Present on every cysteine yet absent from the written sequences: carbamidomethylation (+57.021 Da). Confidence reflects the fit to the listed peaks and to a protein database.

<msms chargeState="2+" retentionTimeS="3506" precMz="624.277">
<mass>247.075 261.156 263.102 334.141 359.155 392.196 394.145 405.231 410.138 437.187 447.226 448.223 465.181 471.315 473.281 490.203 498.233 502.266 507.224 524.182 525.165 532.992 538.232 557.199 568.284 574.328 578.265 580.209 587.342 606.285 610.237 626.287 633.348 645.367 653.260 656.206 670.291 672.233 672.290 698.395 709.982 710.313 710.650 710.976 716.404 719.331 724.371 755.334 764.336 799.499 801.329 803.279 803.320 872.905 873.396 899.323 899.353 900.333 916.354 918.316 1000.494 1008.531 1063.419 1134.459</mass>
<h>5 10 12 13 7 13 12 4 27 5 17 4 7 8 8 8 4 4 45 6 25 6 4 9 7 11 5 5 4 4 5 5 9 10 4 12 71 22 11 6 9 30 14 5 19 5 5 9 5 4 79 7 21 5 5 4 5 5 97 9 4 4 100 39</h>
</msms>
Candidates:
1) LAFDMYDMNK, probability 0.99
Theoretical neutral mass: 1246.5362 Da
Cleavages seen: 8 of 9
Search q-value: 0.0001
Stretches of unproven order: N9-K10
Ion assignments:
247.075 → internal DM
261.156 → y2
263.102 → internal FD
334.141 → internal AFD
392.196 → y3
394.145 → internal FDM
410.138 → internal DMY
447.226 → b4
465.181 → internal AFDM
490.203 → y4-17
507.224 → y4
524.182 → internal YDMN
525.165 → internal DMYD
578.265 → b5
653.260 → y5-17
670.291 → y5
801.329 → y6
899.323 → y7-17
900.333 → y7-17 M+1
916.354 → y7
1063.419 → y8
1134.459 → y9

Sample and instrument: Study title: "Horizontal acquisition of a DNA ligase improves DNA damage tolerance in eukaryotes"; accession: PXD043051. The sample was prepared from Adineta vaga. Recorded for this sample: material: whole animal soluble protein extract. Digest: trypsin. Which instrument? timsTOF Pro.